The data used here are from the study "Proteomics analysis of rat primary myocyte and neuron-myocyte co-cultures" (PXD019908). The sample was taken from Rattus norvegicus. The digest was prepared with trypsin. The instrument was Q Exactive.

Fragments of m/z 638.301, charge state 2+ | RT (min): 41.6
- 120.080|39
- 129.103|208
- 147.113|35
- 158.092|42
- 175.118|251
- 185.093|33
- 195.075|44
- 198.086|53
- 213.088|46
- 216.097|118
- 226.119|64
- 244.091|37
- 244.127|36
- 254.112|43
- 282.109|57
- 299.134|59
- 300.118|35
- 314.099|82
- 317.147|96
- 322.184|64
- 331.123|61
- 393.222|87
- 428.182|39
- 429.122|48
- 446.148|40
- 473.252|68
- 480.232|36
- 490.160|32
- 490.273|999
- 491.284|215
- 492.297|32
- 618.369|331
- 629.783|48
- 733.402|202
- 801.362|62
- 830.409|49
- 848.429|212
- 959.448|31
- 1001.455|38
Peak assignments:
y1 +R 175.12
y2 +F 322.18
y3 +A 393.22
y4 +P 490.27
y5 +K 618.37
y6 +D 733.40
y7 +D 848.43
b2 +[-17.0265]-QT 213.09
b3 +S 300.12
b4 +Q 428.18
y1-NH3 158.09
y4-NH3 473.25
y7-H2O 830.41
y8-NH3 959.45
y8-NH3 2+ 480.23
b2-H2O 195.08
b3-H2O 282.11
a2 185.09
precursor-NH3 2+ 629.78
SQ-H2O internal 198.09
SQ internal 216.10
QD internal 244.09
DK internal 244.13
TSQ-H2O internal 299.13
TSQ internal 317.15
SQD internal 331.12
SQDD internal 446.15
Imm-F 120.08
Candidate: [-17.0265]-QTSQDDKPAFR
Probability: 99%
Bonds covered: 9 of 10